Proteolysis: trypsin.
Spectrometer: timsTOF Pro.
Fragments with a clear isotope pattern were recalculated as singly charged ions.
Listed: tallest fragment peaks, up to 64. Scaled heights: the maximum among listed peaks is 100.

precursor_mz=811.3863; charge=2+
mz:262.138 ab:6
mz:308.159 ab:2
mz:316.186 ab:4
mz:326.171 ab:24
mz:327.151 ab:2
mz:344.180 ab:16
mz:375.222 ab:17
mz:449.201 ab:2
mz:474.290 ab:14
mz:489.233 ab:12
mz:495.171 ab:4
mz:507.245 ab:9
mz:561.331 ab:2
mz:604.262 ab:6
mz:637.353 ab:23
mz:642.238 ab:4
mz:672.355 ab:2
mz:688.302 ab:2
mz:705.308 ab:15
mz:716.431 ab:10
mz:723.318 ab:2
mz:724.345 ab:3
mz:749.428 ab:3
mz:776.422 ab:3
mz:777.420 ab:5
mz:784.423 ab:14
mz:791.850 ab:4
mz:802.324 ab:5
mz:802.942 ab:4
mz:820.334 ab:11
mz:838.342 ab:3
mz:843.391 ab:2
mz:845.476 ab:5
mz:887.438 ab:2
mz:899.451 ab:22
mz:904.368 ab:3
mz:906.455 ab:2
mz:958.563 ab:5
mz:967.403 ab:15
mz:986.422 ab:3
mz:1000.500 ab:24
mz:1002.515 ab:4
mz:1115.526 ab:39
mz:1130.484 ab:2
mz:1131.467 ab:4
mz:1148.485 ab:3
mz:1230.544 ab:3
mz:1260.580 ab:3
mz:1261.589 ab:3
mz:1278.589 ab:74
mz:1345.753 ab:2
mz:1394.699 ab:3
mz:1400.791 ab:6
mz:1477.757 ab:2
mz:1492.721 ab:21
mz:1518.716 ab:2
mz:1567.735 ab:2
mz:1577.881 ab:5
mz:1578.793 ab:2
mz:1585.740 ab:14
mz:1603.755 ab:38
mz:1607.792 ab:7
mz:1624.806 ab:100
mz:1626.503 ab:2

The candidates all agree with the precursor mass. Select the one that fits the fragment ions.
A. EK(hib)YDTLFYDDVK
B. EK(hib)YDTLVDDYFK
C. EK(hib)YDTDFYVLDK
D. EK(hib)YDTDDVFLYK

C, sequence EK(hib)YDTDFYVLDK. Ion types: b and y; matched: 8 for A, 8 for B, 15 for C and 10 for D.

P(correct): 90%
Fragment ions:
262.14 → y2 +DK
375.22 → y3 +L
474.29 → y4 +V
637.35 → y5 +Y
784.42 → y6 +F
899.45 → y7 +D
1000.50 → y8 +T
1115.53 → y9 +D
1278.59 → y10 +Y
1492.72 → y11 +K(hib)
344.18 → b2 +EK(hib)
507.25 → b3 +Y
723.32 → b5 +DT
838.34 → b6 +D
1148.49 → b8 +FY
1260.58 → y10-H2O
326.17 → b2-H2O
327.15 → b2-NH3
489.23 → b3-H2O
604.26 → b4-H2O
705.31 → b5-H2O
820.33 → b6-H2O
967.40 → b7-H2O
1131.47 → b8-NH3
316.19 → a2
495.17 → int. YDTD
1261.59 → y10-H2O isotope